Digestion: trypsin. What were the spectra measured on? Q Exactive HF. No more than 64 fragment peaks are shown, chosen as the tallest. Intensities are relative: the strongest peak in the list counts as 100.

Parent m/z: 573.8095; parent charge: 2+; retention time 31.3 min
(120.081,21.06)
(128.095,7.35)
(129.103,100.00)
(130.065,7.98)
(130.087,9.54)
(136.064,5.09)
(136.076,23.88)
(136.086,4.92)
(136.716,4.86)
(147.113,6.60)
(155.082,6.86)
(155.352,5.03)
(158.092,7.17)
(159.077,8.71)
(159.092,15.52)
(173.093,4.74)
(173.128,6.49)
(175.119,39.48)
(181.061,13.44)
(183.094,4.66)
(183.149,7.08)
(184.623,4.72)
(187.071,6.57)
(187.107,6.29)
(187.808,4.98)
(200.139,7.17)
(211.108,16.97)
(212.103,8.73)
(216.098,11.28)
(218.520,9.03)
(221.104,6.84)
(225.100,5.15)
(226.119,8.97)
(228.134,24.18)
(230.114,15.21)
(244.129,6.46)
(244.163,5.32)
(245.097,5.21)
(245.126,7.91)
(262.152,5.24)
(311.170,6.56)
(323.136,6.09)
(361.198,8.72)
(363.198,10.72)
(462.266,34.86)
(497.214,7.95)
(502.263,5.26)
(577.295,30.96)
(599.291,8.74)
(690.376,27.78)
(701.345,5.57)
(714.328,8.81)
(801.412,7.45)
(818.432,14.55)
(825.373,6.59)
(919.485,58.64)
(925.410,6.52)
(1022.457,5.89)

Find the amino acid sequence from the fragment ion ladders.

A precursor at m/z 573.8095 with charge 2+ means a neutral mass of 1145.604 Da.

y-ion ladder, read starting at the C-terminus, from H2O plus a proton (19.018):
y1 175.119: +156.101 = R
y2 262.152: +87.033 = S
y3 363.198: +101.046 = T
y4 462.266: +99.068 = V
y5 577.295: +115.029 = D
y6 690.376: +113.081 = L/I
y7 818.432: +128.056 = Q
y8 919.485: +101.053 = T
What remains between the final y ion and the whole peptide (MH+)? 227.13 = a gap consistent with A + R, or L/I + N, or Q + V

From these steps alone: [227.13]TQLDVTSR. Each L may be isoleucine.

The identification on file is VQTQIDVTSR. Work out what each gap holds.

Gap 227.13 -> VQ (227.127)
Calculated mass 1145.604 Da; observed 1145.604 Da.

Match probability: 99%
Annotation:
y1	175.119
y2	262.152
y3	363.198
y4	462.266
y5	577.295
y6	690.376
y7	818.432
y8	919.485
b2	228.134
y1-NH3	158.092
y2-NH3	245.126
y7-NH3	801.412
b2-NH3	211.108
b3-H2O	311.170
a2	200.139
int(QT-H2O)	212.103
int(QT)	230.114